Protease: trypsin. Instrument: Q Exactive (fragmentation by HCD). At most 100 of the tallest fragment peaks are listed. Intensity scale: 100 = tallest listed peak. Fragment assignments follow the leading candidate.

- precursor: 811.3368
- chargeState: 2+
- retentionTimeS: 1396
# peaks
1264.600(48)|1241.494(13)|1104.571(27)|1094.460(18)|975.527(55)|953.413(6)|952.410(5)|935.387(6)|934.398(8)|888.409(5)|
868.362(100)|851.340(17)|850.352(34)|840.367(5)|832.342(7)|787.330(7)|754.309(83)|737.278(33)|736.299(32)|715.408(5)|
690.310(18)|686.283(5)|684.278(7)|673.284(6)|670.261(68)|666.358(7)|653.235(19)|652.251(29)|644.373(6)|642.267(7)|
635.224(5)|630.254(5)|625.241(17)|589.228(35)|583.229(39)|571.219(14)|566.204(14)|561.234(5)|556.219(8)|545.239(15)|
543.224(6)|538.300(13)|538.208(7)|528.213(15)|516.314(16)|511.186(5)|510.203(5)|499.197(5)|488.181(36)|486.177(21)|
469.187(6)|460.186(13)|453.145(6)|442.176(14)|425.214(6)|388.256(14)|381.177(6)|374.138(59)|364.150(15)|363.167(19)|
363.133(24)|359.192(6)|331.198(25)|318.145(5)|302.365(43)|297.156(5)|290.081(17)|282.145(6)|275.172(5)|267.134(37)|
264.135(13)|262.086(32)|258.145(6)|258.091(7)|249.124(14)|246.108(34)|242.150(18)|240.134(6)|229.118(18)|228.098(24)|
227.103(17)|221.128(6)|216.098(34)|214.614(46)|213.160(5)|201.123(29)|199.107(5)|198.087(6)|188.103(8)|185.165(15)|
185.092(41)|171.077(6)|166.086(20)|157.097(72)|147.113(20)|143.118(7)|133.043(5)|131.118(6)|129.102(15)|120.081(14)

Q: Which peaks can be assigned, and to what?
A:
166.09	y1 +F
267.13	y2 +T
381.18	y3 +N
528.21	y4 +M(ox)
754.31	y6 +PE
952.41	y8 +PT
185.09	b2 +SP
282.15	b3 +P
442.18	b4 +C(cam)
499.20	b5 +G
556.22	b6 +G
670.26	b7 +N
868.36	b9 +PT
1094.46	b11 +PE
1241.49	b12 +M(ox)
249.12	y2-H2O
363.17	y3-H2O
364.15	y3-NH3
510.20	y4-H2O
511.19	y4-NH3
690.31	y6-CH4SO
736.30	y6-H2O
737.28	y6-NH3
888.41	y8-CH4SO
934.40	y8-H2O
935.39	y8-NH3
264.14	b3-H2O
538.21	b6-H2O
652.25	b7-H2O
653.24	b7-NH3
850.35	b9-H2O
851.34	b9-NH3
157.10	a2
642.27	a7
840.37	a9
188.10	int NT-CO
198.09	int NT-H2O
199.11	int PT
216.10	int NT
227.10	int PE
258.09	int PC(cam)
262.09	int M(ox)N
363.13	int M(ox)NT
374.14	int PEM(ox)
469.19	int PPC(cam)GG
486.18	int PC(cam)GGN
488.18	int PEM(ox)N
583.23	int PPC(cam)GGN
589.23	int PEM(ox)NT
686.28	int PTPEM(ox)N
120.08	imm F
133.04	imm C(cam)
953.41	y8 isotope

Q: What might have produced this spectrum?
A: SPPC(cam)GGNPTPEM(ox)NTF [near certain, 99%]

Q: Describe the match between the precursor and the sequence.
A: Error +2.6 ppm vs. calculated m/z 811.3347.

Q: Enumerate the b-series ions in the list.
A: b2, b3, b4, b5, b6, b7, b9, b11 and b12.

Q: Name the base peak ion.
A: The identity of the m/z 868.362 peak is b9: the first 9 residues (SPPCGGNPT), charge 1+.